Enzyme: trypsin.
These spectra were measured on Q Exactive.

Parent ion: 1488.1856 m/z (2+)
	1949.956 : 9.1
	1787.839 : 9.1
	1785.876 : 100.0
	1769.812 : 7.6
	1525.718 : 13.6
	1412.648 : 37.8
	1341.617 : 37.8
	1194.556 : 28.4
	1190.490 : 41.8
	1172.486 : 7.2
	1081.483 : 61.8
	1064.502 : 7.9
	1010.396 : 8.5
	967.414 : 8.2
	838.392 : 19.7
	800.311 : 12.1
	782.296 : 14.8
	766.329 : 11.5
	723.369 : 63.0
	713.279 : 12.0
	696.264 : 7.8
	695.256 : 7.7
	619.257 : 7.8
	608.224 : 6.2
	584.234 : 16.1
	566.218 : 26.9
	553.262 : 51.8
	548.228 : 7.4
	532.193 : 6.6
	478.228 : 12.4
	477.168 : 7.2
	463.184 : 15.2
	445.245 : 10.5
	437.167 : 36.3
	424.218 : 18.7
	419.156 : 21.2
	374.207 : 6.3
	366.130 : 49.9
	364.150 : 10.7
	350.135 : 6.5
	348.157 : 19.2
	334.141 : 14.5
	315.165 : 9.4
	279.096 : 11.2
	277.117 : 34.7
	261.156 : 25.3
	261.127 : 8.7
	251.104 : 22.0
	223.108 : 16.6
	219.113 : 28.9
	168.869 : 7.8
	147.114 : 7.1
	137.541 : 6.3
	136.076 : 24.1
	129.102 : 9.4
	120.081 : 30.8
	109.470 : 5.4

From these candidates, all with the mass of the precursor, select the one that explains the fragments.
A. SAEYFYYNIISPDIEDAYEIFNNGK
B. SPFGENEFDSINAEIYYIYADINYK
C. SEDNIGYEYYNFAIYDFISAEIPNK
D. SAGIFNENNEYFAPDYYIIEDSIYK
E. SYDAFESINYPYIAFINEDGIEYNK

SYDAFESINYPYIAFINEDGIEYNK, option E. Per candidate, the matched b and y ions number 2 for A, 3 for B, 2 for C, 1 for D and 18 for E.

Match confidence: high
Peaks accounted for: 147.114: y1 +K; 261.156: y2 +N; 424.218: y3 +Y; 553.262: y4 +E; 723.369: y6 +GI; 838.392: y7 +D; 1081.483: y9 +NE; 1194.556: y10 +I; 1341.617: y11 +F; 1412.648: y12 +A; 1785.876: y15 +PYI; 251.104: b2 +SY; 366.130: b3 +D; 437.167: b4 +A; 584.234: b5 +F; 713.279: b6 +E; 800.311: b7 +S; 1190.490: b10 +INY; 129.102: y1-18; 419.156: b4-18; 566.218: b5-18; 695.256: b6-18; 782.296: b7-18; 1010.396: b9-17; 1172.486: b10-18; 223.108: a2; 219.113: int AF; 277.117: int FE; 279.096: int YD; 315.165: int SIN; 334.141: int DAF; 348.157: int AFE; 350.135: int YDA; 364.150: int FES; 374.207: int PYI; 445.245: int PYIA; 463.184: int DAFE; 478.228: int SINY; 120.081: imm(F); 136.076: imm(Y)